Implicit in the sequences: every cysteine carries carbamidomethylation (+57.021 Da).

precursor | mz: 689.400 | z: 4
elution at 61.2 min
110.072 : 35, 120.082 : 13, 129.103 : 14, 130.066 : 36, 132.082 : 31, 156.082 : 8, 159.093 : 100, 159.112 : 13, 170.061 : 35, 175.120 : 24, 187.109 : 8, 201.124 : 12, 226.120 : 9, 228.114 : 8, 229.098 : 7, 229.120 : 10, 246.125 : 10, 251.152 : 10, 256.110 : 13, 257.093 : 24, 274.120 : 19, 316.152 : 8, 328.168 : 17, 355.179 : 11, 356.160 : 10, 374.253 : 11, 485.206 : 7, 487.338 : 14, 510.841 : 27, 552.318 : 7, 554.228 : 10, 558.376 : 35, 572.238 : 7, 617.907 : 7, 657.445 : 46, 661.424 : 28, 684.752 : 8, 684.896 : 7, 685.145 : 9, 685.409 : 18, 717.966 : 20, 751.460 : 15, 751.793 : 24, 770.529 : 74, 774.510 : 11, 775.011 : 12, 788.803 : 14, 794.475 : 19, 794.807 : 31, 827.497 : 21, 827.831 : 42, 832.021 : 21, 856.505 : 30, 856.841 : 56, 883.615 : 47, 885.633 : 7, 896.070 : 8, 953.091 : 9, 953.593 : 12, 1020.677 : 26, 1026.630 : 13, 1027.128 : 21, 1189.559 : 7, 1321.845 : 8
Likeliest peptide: WSVESIFN(+0.98)KDLLSTLHLLVALAKR (fairly high); alternatively WSVESIFNKDLLSTLHLLVALAKR via the M+1 peak (very low)
PTMs: deamidation on N8
Chemical formula: C128H208N32O35
Backbone bonds with an ion: 20 of 23
Organism: Homo sapiens
Neutral mass: 2753.571 Da
Matched peaks under the best match: H immonium at 110.07 | F immonium at 120.08 | W immonium at 159.09 | internal SV-CO at 159.11 | y1 at 175.12 | internal SV at 187.11 | internal SI at 201.12 | internal VE at 229.12 | a2 at 246.13 | internal LH at 251.15 | b2-H2O at 256.11 | b2 at 274.12 | internal SVE at 316.15 | b3-H2O at 355.18 | y3 at 374.25 | y4 at 487.34 | y9^2 at 510.84 | y5 at 558.38 | y11^2 at 617.91 | y6 at 657.45 | y12^2 at 661.42 | p-H2O^4 at 684.90 | p-NH3^4 at 685.15 | y13^2 at 717.97 | y20^3 at 751.79 | y7 at 770.53 | y14^2 at 774.51 | y14^2 M+1 at 775.01 | y21^3 at 794.81 | y22^3 at 827.83 | y15^2 at 832.02 | y23^3 at 856.84 | y8 at 883.62 | y16^2 at 896.07 | y17^2 at 953.59 | y9 at 1020.68 | y18^2 at 1027.13 | b10-H2O at 1189.56 | y12 at 1321.85

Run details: The sample analysed here came from Homo sapiens. Peptides were generated by digestion with trypsin. Precursor fragmentation: HCD.